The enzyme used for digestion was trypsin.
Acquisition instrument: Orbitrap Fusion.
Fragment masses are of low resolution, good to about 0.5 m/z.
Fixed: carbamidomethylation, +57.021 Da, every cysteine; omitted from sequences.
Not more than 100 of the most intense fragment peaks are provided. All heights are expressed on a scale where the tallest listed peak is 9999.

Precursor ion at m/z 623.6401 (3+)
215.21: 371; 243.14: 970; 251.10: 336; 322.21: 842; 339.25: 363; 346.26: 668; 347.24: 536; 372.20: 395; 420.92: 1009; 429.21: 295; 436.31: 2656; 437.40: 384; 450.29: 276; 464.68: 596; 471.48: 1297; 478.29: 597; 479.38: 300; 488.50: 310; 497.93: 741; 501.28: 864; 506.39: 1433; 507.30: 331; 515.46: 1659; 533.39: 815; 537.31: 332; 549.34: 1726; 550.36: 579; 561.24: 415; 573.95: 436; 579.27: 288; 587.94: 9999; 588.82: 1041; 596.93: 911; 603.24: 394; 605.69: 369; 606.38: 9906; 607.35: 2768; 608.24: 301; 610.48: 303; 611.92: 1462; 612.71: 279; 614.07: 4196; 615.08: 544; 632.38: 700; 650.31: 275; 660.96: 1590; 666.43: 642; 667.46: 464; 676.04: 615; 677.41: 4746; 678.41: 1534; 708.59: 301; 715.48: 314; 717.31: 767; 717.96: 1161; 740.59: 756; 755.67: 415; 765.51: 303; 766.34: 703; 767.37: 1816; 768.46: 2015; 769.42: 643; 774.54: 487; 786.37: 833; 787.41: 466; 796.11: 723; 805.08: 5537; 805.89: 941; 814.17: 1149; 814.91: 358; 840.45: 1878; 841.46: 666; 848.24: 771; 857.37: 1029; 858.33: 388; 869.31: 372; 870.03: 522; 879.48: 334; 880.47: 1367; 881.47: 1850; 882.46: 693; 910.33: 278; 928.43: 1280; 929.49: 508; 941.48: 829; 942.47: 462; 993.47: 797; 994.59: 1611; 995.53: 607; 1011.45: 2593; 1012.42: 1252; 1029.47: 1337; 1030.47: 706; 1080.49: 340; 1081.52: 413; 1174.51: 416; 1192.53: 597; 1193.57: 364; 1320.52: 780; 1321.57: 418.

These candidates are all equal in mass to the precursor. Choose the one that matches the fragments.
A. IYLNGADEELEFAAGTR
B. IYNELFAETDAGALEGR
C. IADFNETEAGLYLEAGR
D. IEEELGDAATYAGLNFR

The answer is D. The matched b and y ions number 4 for A, 1 for B, 2 for C and 23 for D.

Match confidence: 99%
Marked peaks:
mz,ion
322.21,y(2)
436.31,y(3)
549.34,y(4)
606.38,y(5)
677.41,y(6)
339.25,y(6)++
840.45,y(7)
941.48,y(8)
471.48,y(8)++
814.17,y(15)++
243.14,b(2)
372.20,b(3)
501.28,b(4)
786.37,b(7)
857.37,b(8)
429.21,b(8)++
928.43,b(9)
464.68,b(9)++
1029.47,b(10)
515.46,b(10)++
1192.53,b(11)
596.93,b(11)++
632.38,b(12)++
1320.52,b(13)
660.96,b(13)++
717.31,b(14)++
533.39,y(10)-H2O++
805.08,y(15)-H2O++
1011.45,b(10)-H2O
506.39,b(10)-H2O++
1174.51,b(11)-H2O
587.94,b(11)-H2O++
215.21,a(2)
437.40,y(3) iso1
550.36,y(4) iso1
607.35,y(5) iso1
678.41,y(6) iso1
787.41,b(7) iso1
841.46,y(7) iso1
858.33,b(8) iso1
929.49,b(9) iso1
942.47,y(8) iso1
1012.42,b(10)-H2O iso1
1030.47,b(10) iso1
1193.57,b(11) iso1
1321.57,b(13) iso1